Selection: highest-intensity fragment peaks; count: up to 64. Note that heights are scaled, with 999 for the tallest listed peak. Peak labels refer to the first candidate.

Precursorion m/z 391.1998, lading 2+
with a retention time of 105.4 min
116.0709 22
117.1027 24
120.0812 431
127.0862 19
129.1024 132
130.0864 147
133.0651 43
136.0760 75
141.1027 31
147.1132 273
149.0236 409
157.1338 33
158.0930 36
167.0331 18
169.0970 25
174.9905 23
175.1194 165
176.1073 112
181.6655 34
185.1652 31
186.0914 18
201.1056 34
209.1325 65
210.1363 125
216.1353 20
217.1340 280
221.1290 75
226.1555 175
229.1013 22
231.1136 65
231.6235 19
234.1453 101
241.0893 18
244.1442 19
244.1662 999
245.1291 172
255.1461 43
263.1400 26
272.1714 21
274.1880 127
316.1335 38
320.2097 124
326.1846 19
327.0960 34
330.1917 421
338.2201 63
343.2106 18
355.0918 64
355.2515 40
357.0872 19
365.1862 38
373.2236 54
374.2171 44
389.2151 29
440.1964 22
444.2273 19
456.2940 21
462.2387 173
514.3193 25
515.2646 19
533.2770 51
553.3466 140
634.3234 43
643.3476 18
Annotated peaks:
147.11,y1
234.15,y2
365.19,y3
462.24,y4
231.62,y4(2+)
533.28,y5
634.32,y6
129.10,y1-H2O
130.09,y1-NH3
216.14,y2-H2O
444.23,y4-H2O
515.26,y5-H2O
231.11,b2-H2O
221.13,a2
316.13,PMS internal
120.08,imm(F)
Peptide call: FTAPMSK
Confidence: firm
Modified residues: none
Theoretical neutral mass: 780.3840 Da
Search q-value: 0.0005
Source protein: L-asparagine permease 2 (ansP2, P9WQM7)
Location: 334-340
Protein's organism: Mycobacterium tuberculosis
Precursor neutral mass: 780.385 Da
Order not shown by the fragments: none

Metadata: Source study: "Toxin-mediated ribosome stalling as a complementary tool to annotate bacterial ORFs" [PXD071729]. The sample was taken from Mycobacterium tuberculosis H37Rv. The protease here was trypsin. Mass spectrometer used: Orbitrap Eclipse.